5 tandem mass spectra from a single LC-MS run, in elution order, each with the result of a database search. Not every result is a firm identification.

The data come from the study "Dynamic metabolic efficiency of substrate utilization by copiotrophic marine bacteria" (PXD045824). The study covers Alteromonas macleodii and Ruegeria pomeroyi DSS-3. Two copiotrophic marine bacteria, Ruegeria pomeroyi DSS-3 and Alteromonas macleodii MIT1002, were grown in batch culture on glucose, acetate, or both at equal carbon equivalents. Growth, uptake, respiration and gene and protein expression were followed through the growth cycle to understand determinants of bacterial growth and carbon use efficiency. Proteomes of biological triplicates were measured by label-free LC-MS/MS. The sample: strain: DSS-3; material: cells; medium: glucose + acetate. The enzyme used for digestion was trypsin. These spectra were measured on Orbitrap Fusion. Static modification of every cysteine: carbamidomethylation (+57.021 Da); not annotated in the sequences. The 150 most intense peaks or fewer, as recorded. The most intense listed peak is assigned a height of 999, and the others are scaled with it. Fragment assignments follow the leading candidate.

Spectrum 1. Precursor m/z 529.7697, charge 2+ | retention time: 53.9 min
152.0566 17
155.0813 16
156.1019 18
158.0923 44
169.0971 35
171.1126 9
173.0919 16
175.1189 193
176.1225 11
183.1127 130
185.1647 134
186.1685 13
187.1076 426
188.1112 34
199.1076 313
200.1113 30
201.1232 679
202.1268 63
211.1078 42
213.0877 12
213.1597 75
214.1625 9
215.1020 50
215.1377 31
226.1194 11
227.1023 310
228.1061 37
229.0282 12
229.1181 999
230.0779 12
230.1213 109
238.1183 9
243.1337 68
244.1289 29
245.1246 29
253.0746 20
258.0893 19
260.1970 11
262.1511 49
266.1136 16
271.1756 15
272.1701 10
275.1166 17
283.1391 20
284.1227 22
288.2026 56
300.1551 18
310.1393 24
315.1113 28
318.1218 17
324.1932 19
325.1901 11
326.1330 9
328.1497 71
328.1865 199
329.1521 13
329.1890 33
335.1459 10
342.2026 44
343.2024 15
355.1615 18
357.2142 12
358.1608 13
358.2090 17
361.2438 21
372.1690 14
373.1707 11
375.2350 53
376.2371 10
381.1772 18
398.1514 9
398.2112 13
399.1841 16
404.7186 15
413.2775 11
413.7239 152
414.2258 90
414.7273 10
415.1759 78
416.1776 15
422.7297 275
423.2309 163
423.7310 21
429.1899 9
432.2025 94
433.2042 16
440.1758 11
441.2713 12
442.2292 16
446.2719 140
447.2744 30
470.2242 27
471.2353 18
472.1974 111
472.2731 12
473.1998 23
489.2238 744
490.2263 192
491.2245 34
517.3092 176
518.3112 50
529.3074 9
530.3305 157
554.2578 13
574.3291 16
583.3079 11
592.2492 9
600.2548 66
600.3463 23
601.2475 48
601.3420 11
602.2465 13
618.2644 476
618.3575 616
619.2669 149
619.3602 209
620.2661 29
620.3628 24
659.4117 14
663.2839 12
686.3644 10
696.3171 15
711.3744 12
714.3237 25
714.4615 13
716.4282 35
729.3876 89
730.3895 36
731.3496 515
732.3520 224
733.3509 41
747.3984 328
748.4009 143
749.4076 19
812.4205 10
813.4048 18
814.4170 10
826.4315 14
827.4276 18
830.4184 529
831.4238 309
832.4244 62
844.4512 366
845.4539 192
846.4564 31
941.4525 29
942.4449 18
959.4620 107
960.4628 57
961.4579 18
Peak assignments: 175.1189 (y1+); 335.1459 (y2+); 432.2025 (y3+); 489.2238 (y4+); 618.2644 (y5+); 731.3496 (y6+); 830.4184 (y7+); 959.4620 (y8+); 229.1181 (b2+); 328.1865 (b3+); 441.2713 (b4+); 158.0923 (y1-NH3+); 318.1218 (y2-NH3+); 415.1759 (y3-NH3+); 472.1974 (y4-NH3+); 600.2548 (y5-H2O+); 714.3237 (y6-NH3+); 941.4525 (y8-H2O+); 211.1078 (b2-H2O+); 201.1232 (a2+); 413.2775 (a4+); 155.0813 (internal-GP); 185.1647 (internal-VL-CO); 213.1597 (internal-VL); 215.1377 (internal-LE-CO); 243.1337 (internal-LE); 258.0893 (internal-PC); 266.1136 (internal-EGP-H2O); 284.1227 (internal-EGP); 300.1551 (internal-LEG); 315.1113 (internal-GPC); 324.1932 (internal-EVL-H2O); 342.2026 (internal-EVL); 176.1225 (y1+ M+1); 186.1685 (internal-VL-CO M+1); 202.1268 (a2+ M+1); 214.1625 (internal-VL M+1); 230.1213 (b2+ M+1); 329.1890 (b3+ M+1); 343.2024 (internal-EVL M+1); 416.1776 (y3-NH3+ M+1); 433.2042 (y3+ M+1); 473.1998 (y4-NH3+ M+1); 490.2263 (y4+ M+1); 619.2669 (y5+ M+1); 620.2661 (y5+ M+2); 732.3520 (y6+ M+1); 733.3509 (y6+ M+2); 831.4238 (y7+ M+1); 832.4244 (y7+ M+2); 960.4628 (y8+ M+1); 961.4579 (y8+ M+2)
Peptide: VEVLEGPCR
Match confidence: 99%
Probable second peptide in the scan: DVPETAALSR, charge 2, m/z 529.78; its peaks: 215.1020 (b2+); 262.1511 (y2+); 375.2350 (y3+); 446.2719 (y4+); 517.3092 (y5+); 618.3575 (y6+); 747.3984 (y7+); 844.4512 (y8+)

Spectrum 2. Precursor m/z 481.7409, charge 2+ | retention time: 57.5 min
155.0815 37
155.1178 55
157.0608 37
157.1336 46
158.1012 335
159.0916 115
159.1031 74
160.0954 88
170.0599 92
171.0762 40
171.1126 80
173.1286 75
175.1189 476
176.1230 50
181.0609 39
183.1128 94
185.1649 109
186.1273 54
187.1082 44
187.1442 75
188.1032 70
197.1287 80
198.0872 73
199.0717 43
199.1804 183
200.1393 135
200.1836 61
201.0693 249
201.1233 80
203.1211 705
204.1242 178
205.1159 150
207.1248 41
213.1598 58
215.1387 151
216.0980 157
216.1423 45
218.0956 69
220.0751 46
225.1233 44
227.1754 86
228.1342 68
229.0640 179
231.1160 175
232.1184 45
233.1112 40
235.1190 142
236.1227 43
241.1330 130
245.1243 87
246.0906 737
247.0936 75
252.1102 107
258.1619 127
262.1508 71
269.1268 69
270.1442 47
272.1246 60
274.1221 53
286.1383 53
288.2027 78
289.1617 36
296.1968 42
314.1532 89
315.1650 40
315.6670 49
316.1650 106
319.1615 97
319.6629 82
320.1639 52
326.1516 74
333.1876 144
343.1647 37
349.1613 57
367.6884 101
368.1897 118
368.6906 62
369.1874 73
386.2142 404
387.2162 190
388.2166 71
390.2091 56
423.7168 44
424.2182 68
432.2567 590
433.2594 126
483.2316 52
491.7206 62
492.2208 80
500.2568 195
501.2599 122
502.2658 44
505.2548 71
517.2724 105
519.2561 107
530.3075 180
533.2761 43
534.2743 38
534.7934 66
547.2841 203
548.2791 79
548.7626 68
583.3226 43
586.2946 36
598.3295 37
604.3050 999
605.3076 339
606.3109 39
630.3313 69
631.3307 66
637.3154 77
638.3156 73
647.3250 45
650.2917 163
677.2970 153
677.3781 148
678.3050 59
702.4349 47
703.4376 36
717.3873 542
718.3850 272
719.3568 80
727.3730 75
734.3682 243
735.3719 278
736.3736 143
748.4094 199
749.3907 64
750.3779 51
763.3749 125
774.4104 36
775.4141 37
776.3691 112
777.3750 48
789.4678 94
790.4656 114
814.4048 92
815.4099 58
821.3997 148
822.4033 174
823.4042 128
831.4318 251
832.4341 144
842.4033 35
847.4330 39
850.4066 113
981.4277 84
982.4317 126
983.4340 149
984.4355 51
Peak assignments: 175.1189 (y1+); 262.1508 (y2+); 333.1876 (y3+); 432.2567 (y4+); 547.2841 (y5+); 604.3050 (y6+); 717.3873 (y7+); 831.4318 (y8+); 246.0906 (b2+); 245.1243 (y2-NH3+); 316.1650 (y3-NH3+); 586.2946 (y6-H2O+); 814.4048 (y8-NH3+); 229.0640 (b2-NH3+); 218.0956 (a2+); 272.1246 (internal-GDV); 286.1383 (internal-IGD); 176.1230 (y1+ M+1); 247.0936 (b2+ M+1); 433.2594 (y4+ M+1); 605.3076 (y6+ M+1); 606.3109 (y6+ M+2); 718.3850 (y7+ M+1); 815.4099 (y8-NH3+ M+1); 832.4341 (y8+ M+1)
Peptide: MNIGDVASR
Match confidence: 99%

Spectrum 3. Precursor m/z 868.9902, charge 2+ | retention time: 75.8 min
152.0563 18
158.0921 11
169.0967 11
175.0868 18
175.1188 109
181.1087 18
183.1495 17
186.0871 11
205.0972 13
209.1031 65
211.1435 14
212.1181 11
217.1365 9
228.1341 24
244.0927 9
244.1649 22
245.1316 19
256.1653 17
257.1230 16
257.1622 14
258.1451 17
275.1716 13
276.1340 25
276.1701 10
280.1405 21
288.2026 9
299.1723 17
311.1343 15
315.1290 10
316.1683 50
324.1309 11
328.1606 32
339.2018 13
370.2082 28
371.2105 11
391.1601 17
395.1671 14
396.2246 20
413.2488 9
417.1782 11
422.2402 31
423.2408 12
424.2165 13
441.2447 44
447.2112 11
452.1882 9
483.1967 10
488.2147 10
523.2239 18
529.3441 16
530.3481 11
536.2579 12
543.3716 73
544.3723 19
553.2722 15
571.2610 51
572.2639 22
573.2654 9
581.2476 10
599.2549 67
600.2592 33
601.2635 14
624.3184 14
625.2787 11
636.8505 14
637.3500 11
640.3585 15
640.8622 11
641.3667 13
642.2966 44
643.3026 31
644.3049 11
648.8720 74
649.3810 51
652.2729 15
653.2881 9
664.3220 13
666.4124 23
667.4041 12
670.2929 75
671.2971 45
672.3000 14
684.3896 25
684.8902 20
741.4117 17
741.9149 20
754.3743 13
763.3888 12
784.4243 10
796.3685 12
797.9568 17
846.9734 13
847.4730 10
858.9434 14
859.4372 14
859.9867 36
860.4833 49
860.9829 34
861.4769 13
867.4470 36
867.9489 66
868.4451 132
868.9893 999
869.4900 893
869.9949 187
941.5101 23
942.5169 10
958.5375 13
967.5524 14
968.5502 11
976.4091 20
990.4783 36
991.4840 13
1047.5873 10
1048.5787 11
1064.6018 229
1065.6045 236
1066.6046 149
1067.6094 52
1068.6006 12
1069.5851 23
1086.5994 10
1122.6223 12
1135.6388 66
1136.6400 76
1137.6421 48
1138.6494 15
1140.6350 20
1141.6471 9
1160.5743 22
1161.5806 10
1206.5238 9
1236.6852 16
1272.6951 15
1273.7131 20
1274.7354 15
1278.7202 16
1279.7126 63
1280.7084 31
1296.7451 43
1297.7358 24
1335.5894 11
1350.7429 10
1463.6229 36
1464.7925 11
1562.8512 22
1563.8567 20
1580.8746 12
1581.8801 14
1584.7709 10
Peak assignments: 175.1188 (y1+); 543.3716 (y4+); 958.5375 (y9+); 1086.5994 (y10+); 1296.7451 (y12+); 648.8720 (y12++); 684.3896 (y13++); 741.4117 (y14++); 797.9568 (y15++); 256.1653 (b3+); 370.2082 (b4+); 441.2447 (b5+); 1562.8512 (b16+); 158.0921 (y1-NH3+); 941.5101 (y9-NH3+); 1278.7202 (y12-H2O+); 1279.7126 (y12-NH3+); 640.3585 (y12-NH3++); 1350.7429 (y13-NH3+); 1464.7925 (y14-NH3+); 424.2165 (b5-NH3+); 413.2488 (a5+); 859.9867 (prec-H2O++); 860.4833 (prec-NH3++); 868.9893 (prec++); 299.1723 (internal-AIN); 339.2018 (internal-PIQ); 396.2246 (internal-INAP); 371.2105 (b4+ M+1); 544.3723 (y4+ M+1); 640.8622 (y12-NH3++ M+1); 641.3667 (y12-NH3++ M+2); 684.8902 (y13++ M+1); 741.9149 (y14++ M+1); 860.9829 (prec-NH3++ M+1); 861.4769 (prec-NH3++ M+2); 869.4900 (prec++ M+1); 869.9949 (prec++ M+2); 942.5169 (y9-NH3+ M+1); 1280.7084 (y12-NH3+ M+1); 1563.8567 (b16+ M+1)
Peptide: AAINAPIQGTAADVIRR
Match confidence: 99%
Probable second peptide in the scan: FGADAHAPGMLHGAILR, charge 2, m/z 867.45; its peaks: 205.0972 (b2+); 276.1340 (b3+); 288.2026 (y2+); 391.1601 (b4+); 529.3441 (y5+); 599.2549 (b6+); 670.2929 (b7+); 967.5524 (y9+); 1064.6018 (y10+); 1135.6388 (y11+); 1272.6951 (y12+)

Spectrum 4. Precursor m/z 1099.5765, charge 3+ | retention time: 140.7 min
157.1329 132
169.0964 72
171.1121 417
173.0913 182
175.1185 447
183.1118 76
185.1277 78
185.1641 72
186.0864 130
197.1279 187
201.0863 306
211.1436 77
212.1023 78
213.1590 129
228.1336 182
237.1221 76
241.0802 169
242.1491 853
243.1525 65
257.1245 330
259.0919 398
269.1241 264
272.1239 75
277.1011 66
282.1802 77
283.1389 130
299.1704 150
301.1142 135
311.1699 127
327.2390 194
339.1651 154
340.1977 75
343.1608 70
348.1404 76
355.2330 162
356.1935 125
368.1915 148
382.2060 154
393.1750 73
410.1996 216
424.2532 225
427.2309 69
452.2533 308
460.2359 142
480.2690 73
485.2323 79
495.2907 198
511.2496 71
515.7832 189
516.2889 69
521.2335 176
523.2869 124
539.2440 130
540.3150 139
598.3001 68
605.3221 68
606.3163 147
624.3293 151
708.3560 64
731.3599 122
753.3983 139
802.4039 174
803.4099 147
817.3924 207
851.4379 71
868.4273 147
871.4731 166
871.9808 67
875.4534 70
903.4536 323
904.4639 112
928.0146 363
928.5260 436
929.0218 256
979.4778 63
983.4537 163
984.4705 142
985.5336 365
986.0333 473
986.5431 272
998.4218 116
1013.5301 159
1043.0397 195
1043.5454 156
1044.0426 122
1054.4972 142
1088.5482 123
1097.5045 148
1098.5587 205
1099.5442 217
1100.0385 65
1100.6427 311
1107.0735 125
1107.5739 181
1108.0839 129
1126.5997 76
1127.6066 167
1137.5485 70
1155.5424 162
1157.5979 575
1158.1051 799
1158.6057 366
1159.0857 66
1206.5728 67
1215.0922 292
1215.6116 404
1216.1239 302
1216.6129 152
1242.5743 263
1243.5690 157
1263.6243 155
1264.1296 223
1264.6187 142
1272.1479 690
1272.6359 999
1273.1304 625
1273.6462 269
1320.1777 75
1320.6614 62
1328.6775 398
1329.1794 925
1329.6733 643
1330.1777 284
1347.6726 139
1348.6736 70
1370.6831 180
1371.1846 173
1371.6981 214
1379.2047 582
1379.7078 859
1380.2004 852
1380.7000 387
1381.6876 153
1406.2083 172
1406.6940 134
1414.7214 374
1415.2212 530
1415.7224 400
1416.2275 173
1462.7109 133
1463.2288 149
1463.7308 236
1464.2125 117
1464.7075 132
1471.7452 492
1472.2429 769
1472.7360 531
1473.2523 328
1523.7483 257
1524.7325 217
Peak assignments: 175.1185 (y1+); 480.2690 (y8++); 515.7832 (y9++); 871.4731 (y16++); 928.0146 (y17++); 985.5336 (y18++); 1043.0397 (y19++); 1107.0735 (y20++); 1157.5979 (y21++); 1272.1479 (y23++); 1328.6775 (y24++); 1379.2047 (y25++); 1414.7214 (y26++); 1471.7452 (y27++); 171.1121 (b2+); 242.1491 (b3+); 355.2330 (b4+); 540.3150 (b6+); 1013.5301 (y9-NH3+); 1263.6243 (y23-NH3++); 1320.1777 (y24-NH3++); 1370.6831 (y25-NH3++); 1406.2083 (y26-NH3++); 452.2533 (b5-NH3+); 523.2869 (b6-NH3+); 624.3293 (b7-NH3+); 327.2390 (a4+); 157.1329 (internal-AL-CO); 173.0913 (internal-AT); 185.1277 (internal-AL); 186.0864 (internal-NA); 228.1336 (internal-LN); 299.1704 (internal-ALN); 343.1608 (internal-LND); 356.1935 (internal-GALN); 243.1525 (b3+ M+1); 516.2889 (y9++ M+1); 871.9808 (y16++ M+1); 986.0333 (y18++ M+1); 986.5431 (y18++ M+2); 1043.5454 (y19++ M+1); 1044.0426 (y19++ M+2); 1107.5739 (y20++ M+1); 1108.0839 (y20++ M+2); 1158.1051 (y21++ M+1); 1158.6057 (y21++ M+2); 1264.1296 (y23-NH3++ M+1); 1329.1794 (y24++ M+1); 1329.6733 (y24++ M+2); 1330.1777 (y24++ M+3); 1371.1846 (y25-NH3++ M+1); 1371.6981 (y25-NH3++ M+2); 1379.7078 (y25++ M+1); 1380.2004 (y25++ M+2); 1380.7000 (y25++ M+3); 1415.2212 (y26++ M+1); 1415.7224 (y26++ M+2); 1416.2275 (y26++ M+3); 1472.2429 (y27++ M+1); 1472.7360 (y27++ M+2)
Peptide: LGALNATLNDTQDDLSQAQALIAALTVERDR
Match confidence: 99%

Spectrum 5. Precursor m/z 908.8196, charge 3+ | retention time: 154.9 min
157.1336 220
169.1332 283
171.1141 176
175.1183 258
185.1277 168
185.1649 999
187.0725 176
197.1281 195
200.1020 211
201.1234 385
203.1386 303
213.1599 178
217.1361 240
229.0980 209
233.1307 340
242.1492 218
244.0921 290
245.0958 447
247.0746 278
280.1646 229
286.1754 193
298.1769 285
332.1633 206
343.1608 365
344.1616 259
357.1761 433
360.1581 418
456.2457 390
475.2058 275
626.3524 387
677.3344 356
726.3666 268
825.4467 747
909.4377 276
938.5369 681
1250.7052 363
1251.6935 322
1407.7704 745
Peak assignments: 203.1386 (y2+); 677.3344 (y6+); 213.1599 (b2+); 456.2457 (b5+); 626.3524 (b7+); 825.4467 (b9+); 938.5369 (b10+); 1250.7052 (b13+); 185.1277 (y2-H2O+); 286.1754 (y3-CH4SO+); 332.1633 (y3-H2O+); 185.1649 (a2+); 242.1492 (internal-GAL); 244.0921 (internal-DGA); 343.1608 (internal-DNL); 357.1761 (internal-NLE); 475.2058 (internal-PMVM(+15.99))
Peptide: VIDGALGAQLLQAIVDNLENPMVM(+15.99)LA
Match confidence: 50%
Also possible: VIDGALGAQLLQAIVDNLENPM(+15.99)VMLA, probability 40%